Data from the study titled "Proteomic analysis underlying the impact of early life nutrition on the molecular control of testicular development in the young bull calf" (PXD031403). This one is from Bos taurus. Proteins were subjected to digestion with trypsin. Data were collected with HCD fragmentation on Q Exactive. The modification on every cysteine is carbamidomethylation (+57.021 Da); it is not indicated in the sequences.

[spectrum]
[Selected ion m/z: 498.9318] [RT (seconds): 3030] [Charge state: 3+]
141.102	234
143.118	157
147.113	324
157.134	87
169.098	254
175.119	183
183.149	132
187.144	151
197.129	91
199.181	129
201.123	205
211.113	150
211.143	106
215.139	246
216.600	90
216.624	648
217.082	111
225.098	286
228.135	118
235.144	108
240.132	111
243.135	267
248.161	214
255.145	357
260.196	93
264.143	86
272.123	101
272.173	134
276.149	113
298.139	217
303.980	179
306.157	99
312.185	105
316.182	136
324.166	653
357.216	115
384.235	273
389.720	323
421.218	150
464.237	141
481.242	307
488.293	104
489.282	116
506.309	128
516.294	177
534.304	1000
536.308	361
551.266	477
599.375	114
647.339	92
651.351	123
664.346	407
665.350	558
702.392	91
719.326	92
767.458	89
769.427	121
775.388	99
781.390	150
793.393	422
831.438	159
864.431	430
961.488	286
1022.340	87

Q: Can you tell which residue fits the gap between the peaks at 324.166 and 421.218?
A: It works out to 97.052, which fits proline (P) (residue mass 97.053).

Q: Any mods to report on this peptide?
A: None.

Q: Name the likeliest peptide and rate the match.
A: HSVPLPAELSSETK
Estimated probability: 99%

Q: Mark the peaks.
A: 141.102 internal PA-CO; 147.113 y1; 169.098 internal PA; 183.149 internal PL-CO; 197.129 internal VP; 201.123 internal LS; 211.113 b4++; 211.143 internal PL; 215.139 internal EL-CO; 217.082 internal SE; 225.098 b2; 243.135 internal EL; 248.161 y2; 298.139 internal PAE; 306.157 b3-H2O; 316.182 b6++; 324.166 b3; 421.218 b4; 464.237 y4; 481.242 y9++; 506.309 a5; 516.294 b5-H2O; 534.304 b5; 551.266 y5; 664.346 y6; 702.392 b7; 775.388 y7-H2O; 793.393 y7; 831.438 b8; 864.431 y8; 961.488 y9

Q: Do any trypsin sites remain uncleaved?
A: There are none.

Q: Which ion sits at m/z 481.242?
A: m/z 481.242, ion y9++, the last 9 residues (PAELSSETK), charge 2+.

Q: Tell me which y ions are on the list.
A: y1, y2, y4, y5, y6, y7, y8 and y9.

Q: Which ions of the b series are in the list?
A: b2, b3, b4, b5, b6, b7 and b8.